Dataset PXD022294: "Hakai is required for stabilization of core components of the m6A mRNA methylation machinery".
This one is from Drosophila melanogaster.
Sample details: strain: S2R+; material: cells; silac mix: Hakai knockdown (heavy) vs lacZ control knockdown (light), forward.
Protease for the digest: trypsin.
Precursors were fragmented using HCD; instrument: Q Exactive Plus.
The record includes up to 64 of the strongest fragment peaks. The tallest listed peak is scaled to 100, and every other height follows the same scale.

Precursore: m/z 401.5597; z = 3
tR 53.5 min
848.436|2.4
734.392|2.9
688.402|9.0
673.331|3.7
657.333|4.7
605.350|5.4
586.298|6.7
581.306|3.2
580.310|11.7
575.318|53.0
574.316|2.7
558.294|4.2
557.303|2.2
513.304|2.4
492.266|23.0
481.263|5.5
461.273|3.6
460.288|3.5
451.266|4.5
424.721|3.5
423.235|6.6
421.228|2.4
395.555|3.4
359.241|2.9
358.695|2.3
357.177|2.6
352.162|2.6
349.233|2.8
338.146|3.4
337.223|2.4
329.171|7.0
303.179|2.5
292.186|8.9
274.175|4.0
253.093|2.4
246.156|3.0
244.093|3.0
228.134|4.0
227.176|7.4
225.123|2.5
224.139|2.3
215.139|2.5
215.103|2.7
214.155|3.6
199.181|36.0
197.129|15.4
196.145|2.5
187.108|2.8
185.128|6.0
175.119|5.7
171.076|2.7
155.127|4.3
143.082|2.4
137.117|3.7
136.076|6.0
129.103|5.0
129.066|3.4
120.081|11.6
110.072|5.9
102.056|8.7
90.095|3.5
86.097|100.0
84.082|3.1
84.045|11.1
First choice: QLLQDEHLAK(+8) [0.45]; alternatively other [0.55]
Peak assignments:
848.436|2.4 <y_7>
734.392|2.9 <unassigned>
688.402|9.0 <unassigned>
673.331|3.7 <unassigned>
657.333|4.7 <unassigned>
605.350|5.4 <y_5>
586.298|6.7 <unassigned>
581.306|3.2 <unassigned>
580.310|11.7 <b_5-H2O>
575.318|53.0 <unassigned>
574.316|2.7 <unassigned>
558.294|4.2 <unassigned>
557.303|2.2 <unassigned>
513.304|2.4 <unassigned>
492.266|23.0 <unassigned>
481.263|5.5 <y_8(2+)>
461.273|3.6 <unassigned>
460.288|3.5 <unassigned>
451.266|4.5 <unassigned>
424.721|3.5 <y_7(2+)>
423.235|6.6 <unassigned>
421.228|2.4 <unassigned>
395.555|3.4 <precursor-H2O(3+)>
359.241|2.9 <unassigned>
358.695|2.3 <unassigned>
357.177|2.6 <internal LQD>
352.162|2.6 <unassigned>
349.233|2.8 <unassigned>
338.146|3.4 <unassigned>
337.223|2.4 <b_3-H2O>
329.171|7.0 <unassigned>
303.179|2.5 <y_5(2+)>
292.186|8.9 <unassigned>
274.175|4.0 <unassigned>
253.093|2.4 <unassigned>
246.156|3.0 <unassigned>
244.093|3.0 <unassigned>
228.134|4.0 <unassigned>
227.176|7.4 <unassigned>
225.123|2.5 <b_2-NH3>
224.139|2.3 <b_2-H2O>
215.139|2.5 <unassigned>
215.103|2.7 <unassigned>
214.155|3.6 <a_2>
199.181|36.0 <unassigned>
197.129|15.4 <unassigned>
196.145|2.5 <unassigned>
187.108|2.8 <unassigned>
185.128|6.0 <unassigned>
175.119|5.7 <unassigned>
171.076|2.7 <unassigned>
155.127|4.3 <y_1>
143.082|2.4 <unassigned>
137.117|3.7 <y_1-H2O>
136.076|6.0 <unassigned>
129.103|5.0 <unassigned>
129.066|3.4 <unassigned>
120.081|11.6 <unassigned>
110.072|5.9 <H immonium>
102.056|8.7 <E immonium>
90.095|3.5 <unassigned>
86.097|100.0 <L/I immonium>
84.082|3.1 <unassigned>
84.045|11.1 <E-H2O immonium>